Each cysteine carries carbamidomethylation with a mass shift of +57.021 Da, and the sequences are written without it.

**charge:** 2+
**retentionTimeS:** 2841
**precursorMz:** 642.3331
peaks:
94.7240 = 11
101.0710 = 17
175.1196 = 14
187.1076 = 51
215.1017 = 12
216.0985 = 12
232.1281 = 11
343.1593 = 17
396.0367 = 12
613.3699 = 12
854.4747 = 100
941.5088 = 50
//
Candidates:
1. DVQSPGSPVLER (confidence 90%)
Chemical formula: C54H90N16O20 | Theoretical neutral mass: 1282.6517 Da | Measured neutral mass: 1282.652 Da | Order not shown by the fragments: D1-V2, P5-S7, P8-E11
Fragment annotation:
immonium Q 101.07
y1 175.12
a2 187.11
b2 215.10
int(QS) 216.10
b3 343.16
y5 613.37
y8 854.47
y9 941.51

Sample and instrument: Sample: Microbacterium sp. The sample: strain: Viu2A. For digestion, trypsin was used. The instrument used was Q Exactive HF.